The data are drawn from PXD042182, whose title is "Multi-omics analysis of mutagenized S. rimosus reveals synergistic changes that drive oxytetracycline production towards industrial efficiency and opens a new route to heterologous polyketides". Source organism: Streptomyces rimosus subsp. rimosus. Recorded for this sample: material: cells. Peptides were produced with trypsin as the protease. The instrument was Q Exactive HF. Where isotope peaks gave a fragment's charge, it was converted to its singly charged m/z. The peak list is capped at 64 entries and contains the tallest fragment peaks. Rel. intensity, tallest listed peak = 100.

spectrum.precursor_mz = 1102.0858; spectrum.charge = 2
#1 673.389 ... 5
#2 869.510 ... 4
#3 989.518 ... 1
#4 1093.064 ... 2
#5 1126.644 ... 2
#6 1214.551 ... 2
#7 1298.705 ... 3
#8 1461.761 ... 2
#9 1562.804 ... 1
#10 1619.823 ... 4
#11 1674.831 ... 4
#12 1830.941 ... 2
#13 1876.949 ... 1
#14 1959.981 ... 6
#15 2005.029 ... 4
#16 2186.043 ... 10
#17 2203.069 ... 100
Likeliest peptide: VVGAGSLGTYGDEKPVPTASVAK (confidence 90%)
Chemical formula: C97H159N25O33 | Matched intensity: 16% | Protein: D-alanyl-D-alanine carboxypeptidase DacF (dacF, A0ABY3Z4N3) | Position in protein: 597-619 | Order not shown by the fragments: G3-A4, G5-L7, G11-D12, E13-K14, P15-V16, P17-K23
Peak annotations: 673.389 -> y7+ | 1619.823 -> y16+ | 2005.029 -> y21+ | 869.510 -> y9+ | 1298.705 -> y13+ | 1126.644 -> y11+ | 1461.761 -> y14+ | 1562.804 -> y15+ | 1876.949 -> y19+